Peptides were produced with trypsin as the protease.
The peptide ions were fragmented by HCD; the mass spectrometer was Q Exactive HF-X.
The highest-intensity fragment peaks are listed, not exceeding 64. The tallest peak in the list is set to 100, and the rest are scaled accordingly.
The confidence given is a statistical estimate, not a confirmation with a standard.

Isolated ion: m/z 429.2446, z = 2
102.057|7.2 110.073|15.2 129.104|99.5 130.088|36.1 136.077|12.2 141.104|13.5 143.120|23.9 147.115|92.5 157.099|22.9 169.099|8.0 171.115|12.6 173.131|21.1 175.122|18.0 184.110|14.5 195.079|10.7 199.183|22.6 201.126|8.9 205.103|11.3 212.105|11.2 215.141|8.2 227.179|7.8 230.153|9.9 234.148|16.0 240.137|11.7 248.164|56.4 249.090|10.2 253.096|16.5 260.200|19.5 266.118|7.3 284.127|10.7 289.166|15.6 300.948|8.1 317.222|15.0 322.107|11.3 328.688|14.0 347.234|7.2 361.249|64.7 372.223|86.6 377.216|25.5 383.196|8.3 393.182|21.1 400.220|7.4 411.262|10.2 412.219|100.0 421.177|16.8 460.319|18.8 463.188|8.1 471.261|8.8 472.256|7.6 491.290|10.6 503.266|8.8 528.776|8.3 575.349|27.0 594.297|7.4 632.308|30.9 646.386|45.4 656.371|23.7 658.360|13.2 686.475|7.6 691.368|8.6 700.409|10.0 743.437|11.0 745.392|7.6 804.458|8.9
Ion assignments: y1-H2O at 129.104, y1-NH3 at 130.088, y1 at 147.115, a2 at 184.110, b2-NH3 at 195.079, b2 at 212.105, y2-H2O at 230.153, y2 at 248.164, b3-NH3 at 266.118, int PAD at 284.127, y3 at 361.249, y7++ at 372.223, int PADV at 383.196, y4 at 460.319, y5 at 575.349, y6 at 646.386, y7 at 743.437
Candidate: NPADVLTK - very high, 99%
Mods: none
Elemental formula: C37H64N10O13
Precursor error: +10.7 ppm
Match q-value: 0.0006
Protein match: 30S ribosomal protein S1 (rpsA, A0AB35G0T7)
Residues: 236-243
Organism: Leuconostoc gelidum
Order not fixed by the main ion series: none